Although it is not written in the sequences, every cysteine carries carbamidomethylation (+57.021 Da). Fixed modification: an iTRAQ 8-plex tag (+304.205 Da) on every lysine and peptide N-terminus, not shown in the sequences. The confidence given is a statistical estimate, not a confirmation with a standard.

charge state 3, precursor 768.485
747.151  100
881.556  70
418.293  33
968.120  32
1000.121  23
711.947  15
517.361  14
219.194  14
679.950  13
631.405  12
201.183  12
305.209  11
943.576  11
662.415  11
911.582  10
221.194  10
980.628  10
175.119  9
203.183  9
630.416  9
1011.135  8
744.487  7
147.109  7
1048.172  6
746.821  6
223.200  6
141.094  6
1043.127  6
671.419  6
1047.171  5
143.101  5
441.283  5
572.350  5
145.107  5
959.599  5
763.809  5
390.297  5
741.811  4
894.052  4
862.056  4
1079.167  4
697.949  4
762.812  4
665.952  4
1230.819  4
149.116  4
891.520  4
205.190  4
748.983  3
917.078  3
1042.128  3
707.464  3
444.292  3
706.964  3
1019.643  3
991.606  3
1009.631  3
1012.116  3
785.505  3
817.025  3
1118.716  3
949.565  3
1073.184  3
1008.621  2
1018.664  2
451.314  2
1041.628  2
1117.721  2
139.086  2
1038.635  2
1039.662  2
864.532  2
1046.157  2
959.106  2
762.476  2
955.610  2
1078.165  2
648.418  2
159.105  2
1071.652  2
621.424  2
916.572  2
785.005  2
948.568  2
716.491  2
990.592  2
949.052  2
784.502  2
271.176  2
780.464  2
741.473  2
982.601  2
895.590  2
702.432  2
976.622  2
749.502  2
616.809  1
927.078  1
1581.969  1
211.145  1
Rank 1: IVNLM(+15.99)KVPLVQGVLR (near certain, 99%)
Mods: oxidation on M5; Theoretical neutral mass: 2302.4384 Da; Explained intensity: 58%; Protein match: Uncharacterized protein (PTTT1_LOCUS39335, A0A8J9X6U3); Protein positions: 259-273; Species: Phaeodactylum tricornutum; Measured neutral mass: 2302.433 Da
Fragment ions:
y1+ 175.119
y4+ 444.292
y5+ 572.350
y6+ 671.419
y7+ 784.502
y8+ 881.556
y8++ 441.283
y9+ 980.628
y10++ 706.964
y13++ 894.052
y14++ 943.576
b1+ 418.293
b2+ 517.361
b3+ 631.405
b4+ 744.487
b5+ 891.520
b6++ 662.415
b7++ 711.947
b9++ 817.025
b12++ 959.106
b13++ 1008.621
y2-NH3+ 271.176
y8-NH3+ 864.532
y14-CH4SO++ 911.582
b13-NH3++ 1000.121
a1+ 390.297
a4+ 716.491
p-CH4SO+++ 747.151
p-H2O+++ 762.476
p-NH3+++ 762.812
tag ion 305.209
y10++ M+1 707.464

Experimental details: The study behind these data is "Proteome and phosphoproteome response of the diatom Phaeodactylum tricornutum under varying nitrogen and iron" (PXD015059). Sample: Phaeodactylum tricornutum. Conditions of this sample: material: cells. The peptides come from proteins digested with trypsin. Measured on LTQ Orbitrap Velos.